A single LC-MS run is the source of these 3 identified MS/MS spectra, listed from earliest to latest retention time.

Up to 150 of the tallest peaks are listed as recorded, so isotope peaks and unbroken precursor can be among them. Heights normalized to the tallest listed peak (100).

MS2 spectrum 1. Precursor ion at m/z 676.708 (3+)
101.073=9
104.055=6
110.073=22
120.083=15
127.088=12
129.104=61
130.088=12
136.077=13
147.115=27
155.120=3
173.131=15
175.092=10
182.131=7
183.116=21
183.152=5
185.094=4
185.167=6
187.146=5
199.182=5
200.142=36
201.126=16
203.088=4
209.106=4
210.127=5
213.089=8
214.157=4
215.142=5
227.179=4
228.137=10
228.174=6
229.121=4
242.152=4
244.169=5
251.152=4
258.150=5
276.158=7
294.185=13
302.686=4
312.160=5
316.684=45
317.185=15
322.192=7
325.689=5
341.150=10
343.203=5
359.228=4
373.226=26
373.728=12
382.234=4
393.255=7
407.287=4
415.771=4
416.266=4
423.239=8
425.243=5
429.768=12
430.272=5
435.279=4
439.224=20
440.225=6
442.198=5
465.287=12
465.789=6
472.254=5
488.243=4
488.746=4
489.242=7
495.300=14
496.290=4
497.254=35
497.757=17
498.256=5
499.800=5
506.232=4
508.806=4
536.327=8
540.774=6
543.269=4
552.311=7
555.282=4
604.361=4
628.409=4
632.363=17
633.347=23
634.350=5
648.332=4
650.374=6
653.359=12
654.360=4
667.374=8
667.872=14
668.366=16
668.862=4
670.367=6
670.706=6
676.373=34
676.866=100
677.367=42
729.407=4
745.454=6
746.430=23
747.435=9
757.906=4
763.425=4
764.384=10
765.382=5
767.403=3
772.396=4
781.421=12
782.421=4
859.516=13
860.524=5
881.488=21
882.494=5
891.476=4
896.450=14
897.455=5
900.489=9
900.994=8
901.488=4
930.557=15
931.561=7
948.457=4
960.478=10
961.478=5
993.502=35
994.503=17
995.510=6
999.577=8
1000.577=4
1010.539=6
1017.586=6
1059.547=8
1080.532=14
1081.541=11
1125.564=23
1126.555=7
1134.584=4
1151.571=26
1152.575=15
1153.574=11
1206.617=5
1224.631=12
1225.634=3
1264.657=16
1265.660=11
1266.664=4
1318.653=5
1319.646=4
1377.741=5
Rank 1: QVTLAHIIASPDQTIYEK at M+1
Probability: 99%
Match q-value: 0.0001 | Organism: Carnobacterium maltaromaticum | Neutral mass: 2027.102 Da (M+1 peak) | Stretches of unproven order: Q1-V2, T3-A5
Peak assignments: [(101.073, "a1"), (110.073, "imm. H"), (129.104, "y1-H2O"), (130.088, "y1-NH3"), (136.077, "imm. Y"), (147.115, "y1"), (173.131, "internal VT-CO"), (183.116, "internal VT-H2O"), (185.094, "internal SP"), (187.146, "internal TL-CO"), (199.182, "internal II-CO"), (200.142, "a2"), (201.126, "internal VT"), (209.106, "internal AH"), (210.127, "b2-H2O"), (213.089, "internal PD"), (215.142, "internal TL"), (227.179, "internal II"), (228.137, "b2"), (251.152, "internal HI"), (258.150, "y2-H2O"), (276.158, "y2"), (312.160, "b3-NH3"), (316.684, "b6-H2O(2+)"), (317.185, "b6-H2O(2+) isotope"), (322.192, "internal LAH"), (325.689, "b6(2+)"), (341.150, "internal PDQ"), (343.203, "internal QTI"), (373.226, "b7-H2O(2+)"), (373.728, "b7-H2O(2+) isotope"), (382.234, "b7(2+)"), (423.239, "internal TLAH"), (425.243, "b4-NH3"), (429.768, "b8-H2O(2+)"), (430.272, "b8-H2O(2+) isotope"), (435.279, "internal LAHI"), (439.224, "y3"), (440.225, "y3 isotope"), (442.198, "internal PDQT"), (465.287, "b9-H2O(2+)"), (465.789, "b9-H2O(2+) isotope"), (488.243, "y8-H2O(2+)"), (488.746, "y8-NH3(2+)"), (495.300, "b5-H2O"), (497.254, "y8(2+)"), (497.757, "y8(2+) isotope"), (498.256, "y8(2+) 2nd isotope"), (508.806, "b10-H2O(2+)"), (540.774, "y9(2+)"), (552.311, "y4"), (555.282, "internal PDQTI"), (632.363, "b6-H2O"), (633.347, "b6-NH3"), (634.350, "b6-NH3 isotope"), (650.374, "b6"), (653.359, "y5"), (654.360, "y5 isotope"), (670.367, "parent-H2O(3+)"), (670.706, "parent-H2O(3+) isotope"), (676.373, "parent(3+)"), (729.407, "b14-H2O(2+)"), (745.454, "b7-H2O"), (746.430, "b7-NH3"), (747.435, "b7-NH3 isotope"), (757.906, "y13(2+)"), (764.384, "y6-NH3"), (765.382, "y6-NH3 isotope"), (781.421, "y6"), (782.421, "y6 isotope"), (859.516, "b8-NH3"), (860.524, "b8-NH3 isotope"), (891.476, "y16-H2O(2+)"), (896.450, "y7"), (897.455, "y7 isotope"), (900.489, "y16(2+)"), (900.994, "y16(2+) isotope"), (930.557, "b9-NH3"), (931.561, "b9-NH3 isotope"), (993.502, "y8"), (994.503, "y8 isotope"), (995.510, "y8 2nd isotope"), (1017.586, "b10-NH3"), (1080.532, "y9"), (1081.541, "y9 isotope"), (1151.571, "y10"), (1152.575, "y10 isotope"), (1153.574, "y10 2nd isotope"), (1264.657, "y11"), (1265.660, "y11 isotope"), (1266.664, "y11 2nd isotope"), (1377.741, "y12")]

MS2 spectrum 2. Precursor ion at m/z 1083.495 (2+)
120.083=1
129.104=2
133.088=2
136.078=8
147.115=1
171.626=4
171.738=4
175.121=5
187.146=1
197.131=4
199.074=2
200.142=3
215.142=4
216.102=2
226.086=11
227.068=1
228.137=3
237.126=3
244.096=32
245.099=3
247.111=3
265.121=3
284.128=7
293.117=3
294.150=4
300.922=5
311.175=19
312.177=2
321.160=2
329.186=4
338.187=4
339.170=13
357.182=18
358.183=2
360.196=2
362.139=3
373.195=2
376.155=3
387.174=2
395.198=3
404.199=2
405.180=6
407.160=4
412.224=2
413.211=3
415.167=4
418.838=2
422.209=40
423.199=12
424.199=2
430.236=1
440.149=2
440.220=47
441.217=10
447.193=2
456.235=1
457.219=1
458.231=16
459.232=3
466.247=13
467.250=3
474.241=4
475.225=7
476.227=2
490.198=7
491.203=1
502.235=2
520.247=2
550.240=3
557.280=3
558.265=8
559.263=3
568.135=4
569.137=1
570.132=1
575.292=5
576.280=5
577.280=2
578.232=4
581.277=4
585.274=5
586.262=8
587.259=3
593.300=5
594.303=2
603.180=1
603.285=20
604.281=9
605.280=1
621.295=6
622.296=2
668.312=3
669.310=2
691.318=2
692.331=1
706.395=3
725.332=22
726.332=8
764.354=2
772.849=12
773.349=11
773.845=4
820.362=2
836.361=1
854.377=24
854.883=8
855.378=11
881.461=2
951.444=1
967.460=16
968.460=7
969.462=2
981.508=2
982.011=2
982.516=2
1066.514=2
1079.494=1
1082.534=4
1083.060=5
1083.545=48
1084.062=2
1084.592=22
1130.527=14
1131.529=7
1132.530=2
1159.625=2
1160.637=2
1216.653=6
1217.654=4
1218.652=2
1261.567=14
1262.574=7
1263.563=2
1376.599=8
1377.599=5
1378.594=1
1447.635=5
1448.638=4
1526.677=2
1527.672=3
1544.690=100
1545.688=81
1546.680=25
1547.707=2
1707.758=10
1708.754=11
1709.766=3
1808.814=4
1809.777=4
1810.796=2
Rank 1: ENLTYPADMYLEGSDQYR at M+1
Probability: 99%
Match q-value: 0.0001 | Organism: Carnobacterium maltaromaticum | Neutral mass: 2164.975 Da (M+1 peak) | Stretches of unproven order: E1-N2
Peak assignments: [(136.078, "imm. Y"), (175.121, "y1"), (187.146, "internal LT-CO"), (197.131, "internal LT-H2O"), (200.142, "internal NL-CO"), (215.142, "internal LT"), (216.102, "a2"), (226.086, "b2-H2O"), (227.068, "b2-NH3"), (228.137, "internal NL"), (237.126, "internal TY-CO"), (244.096, "b2"), (245.099, "b2 isotope"), (247.111, "internal TY-H2O"), (265.121, "internal TY"), (284.128, "internal PAD"), (321.160, "y2-NH3"), (329.186, "a3"), (338.187, "y2"), (339.170, "b3-H2O"), (357.182, "b3"), (358.183, "b3 isotope"), (407.160, "internal DQY"), (415.167, "internal PADM"), (430.236, "a4"), (440.220, "b4-H2O"), (447.193, "internal YPAD"), (458.231, "b4"), (459.232, "b4 isotope"), (466.247, "y3"), (467.250, "y3 isotope"), (578.232, "internal PADMY"), (581.277, "y4"), (593.300, "a5"), (594.303, "a5 isotope"), (603.285, "b5-H2O"), (621.295, "b5"), (622.296, "b5 isotope"), (668.312, "y5"), (669.310, "y5 isotope"), (691.318, "internal PADMYL"), (725.332, "y6"), (726.332, "y6 isotope"), (772.849, "y13(2+)"), (773.349, "y13(2+) isotope"), (773.845, "y13(2+) 2nd isotope"), (836.361, "y7-H2O"), (854.377, "y7"), (855.378, "y7 isotope"), (967.460, "y8"), (968.460, "y8 isotope"), (969.462, "y8 2nd isotope"), (1130.527, "y9"), (1131.529, "y9 isotope"), (1132.530, "y9 2nd isotope"), (1261.567, "y10"), (1262.574, "y10 isotope"), (1376.599, "y11"), (1377.599, "y11 isotope"), (1378.594, "y11 2nd isotope"), (1447.635, "y12"), (1448.638, "y12 isotope"), (1526.677, "y13-H2O"), (1527.672, "y13-NH3"), (1544.690, "y13"), (1545.688, "y13 isotope"), (1546.680, "y13 2nd isotope"), (1707.758, "y14"), (1708.754, "y14 isotope"), (1709.766, "y14 2nd isotope"), (1808.814, "y15"), (1809.777, "b16-H2O")]

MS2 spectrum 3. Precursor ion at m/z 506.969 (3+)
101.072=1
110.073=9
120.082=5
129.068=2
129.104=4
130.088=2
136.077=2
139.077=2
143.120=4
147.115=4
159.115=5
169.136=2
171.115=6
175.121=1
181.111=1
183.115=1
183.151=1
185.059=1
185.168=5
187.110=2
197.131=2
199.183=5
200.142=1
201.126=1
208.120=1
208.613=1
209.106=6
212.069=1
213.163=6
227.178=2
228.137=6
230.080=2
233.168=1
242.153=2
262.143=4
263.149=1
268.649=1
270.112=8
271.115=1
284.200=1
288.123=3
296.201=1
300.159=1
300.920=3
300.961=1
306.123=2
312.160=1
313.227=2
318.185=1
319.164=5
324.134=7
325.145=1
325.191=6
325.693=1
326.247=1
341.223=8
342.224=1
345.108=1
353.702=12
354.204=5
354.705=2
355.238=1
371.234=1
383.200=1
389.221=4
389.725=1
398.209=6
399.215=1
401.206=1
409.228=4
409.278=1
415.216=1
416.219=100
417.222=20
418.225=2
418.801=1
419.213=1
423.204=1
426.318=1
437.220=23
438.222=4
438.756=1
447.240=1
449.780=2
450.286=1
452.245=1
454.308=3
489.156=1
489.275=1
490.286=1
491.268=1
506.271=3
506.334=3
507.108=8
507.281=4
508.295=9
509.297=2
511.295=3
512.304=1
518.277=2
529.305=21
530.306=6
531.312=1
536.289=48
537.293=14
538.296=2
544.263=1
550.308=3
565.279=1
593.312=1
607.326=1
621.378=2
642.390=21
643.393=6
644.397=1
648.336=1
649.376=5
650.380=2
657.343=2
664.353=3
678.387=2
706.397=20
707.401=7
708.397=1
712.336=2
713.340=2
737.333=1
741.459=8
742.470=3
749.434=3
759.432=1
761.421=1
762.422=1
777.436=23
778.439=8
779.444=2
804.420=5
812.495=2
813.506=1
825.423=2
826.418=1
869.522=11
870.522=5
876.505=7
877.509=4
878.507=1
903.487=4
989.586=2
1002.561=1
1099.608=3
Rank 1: HADLVIGAVLIPGDK at M+1
Probability: 99%
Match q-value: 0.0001 | Organism: Carnobacterium maltaromaticum | Neutral mass: 1517.885 Da (M+1 peak) | Stretches of unproven order: H1-A2
Peak assignments: [(101.072, "internal GA-CO"), (110.073, "imm. H"), (129.068, "internal GA"), (129.104, "y1-H2O"), (130.088, "y1-NH3"), (143.120, "internal IG-CO"), (147.115, "y1"), (171.115, "internal IG"), (181.111, "a2"), (185.168, "internal LV-CO"), (199.183, "internal LI-CO"), (208.613, "y4(2+)"), (209.106, "b2"), (213.163, "internal LV"), (227.178, "internal LI"), (228.137, "internal GAV"), (242.153, "internal IGA"), (262.143, "y2"), (263.149, "y2 isotope"), (268.649, "b5(2+)"), (270.112, "internal PGD"), (271.115, "internal PGD isotope"), (284.200, "internal AVL"), (300.159, "internal ADL"), (306.123, "b3-H2O"), (319.164, "y3"), (324.134, "b3"), (325.191, "b6(2+)"), (325.693, "b6(2+) isotope"), (326.247, "internal LVI"), (341.223, "internal VIGA"), (342.224, "internal VIGA isotope"), (353.702, "b7(2+)"), (354.204, "b7(2+) isotope"), (354.705, "b7(2+) 2nd isotope"), (371.234, "y7(2+)"), (383.200, "internal IPGD"), (389.221, "b8(2+)"), (389.725, "b8(2+) isotope"), (398.209, "y4-H2O"), (399.215, "y4-H2O isotope"), (409.228, "a4"), (416.219, "y4"), (417.222, "y4 isotope"), (418.225, "y4 2nd isotope"), (419.213, "b4-H2O"), (437.220, "b4"), (438.222, "b4 isotope"), (438.756, "b9(2+)"), (508.295, "a5"), (509.297, "a5 isotope"), (511.295, "y5-H2O"), (518.277, "b5-H2O"), (529.305, "y5"), (530.306, "y5 isotope"), (531.312, "y5 2nd isotope"), (536.289, "b5"), (537.293, "b5 isotope"), (538.296, "b5 2nd isotope"), (621.378, "a6"), (642.390, "y6"), (643.393, "y6 isotope"), (644.397, "y6 2nd isotope"), (649.376, "b6"), (650.380, "b6 isotope"), (706.397, "b7"), (707.401, "b7 isotope"), (741.459, "y7"), (777.436, "b8"), (778.439, "b8 isotope"), (779.444, "b8 2nd isotope"), (812.495, "y8"), (869.522, "y9"), (870.522, "y9 isotope"), (876.505, "b9"), (877.509, "b9 isotope"), (878.507, "b9 2nd isotope"), (989.586, "b10")]

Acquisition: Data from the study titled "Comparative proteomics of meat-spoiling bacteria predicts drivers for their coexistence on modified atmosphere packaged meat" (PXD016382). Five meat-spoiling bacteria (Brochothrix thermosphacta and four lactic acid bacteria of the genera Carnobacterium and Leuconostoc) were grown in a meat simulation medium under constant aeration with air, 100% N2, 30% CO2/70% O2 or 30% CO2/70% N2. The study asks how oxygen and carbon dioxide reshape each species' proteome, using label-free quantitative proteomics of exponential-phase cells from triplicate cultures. Experimental condition: material: bacterial cells; medium: meat simulation medium; time: exponential growth phase. Digestion: trypsin. How were the spectra acquired? On Q Exactive HF-X, using HCD.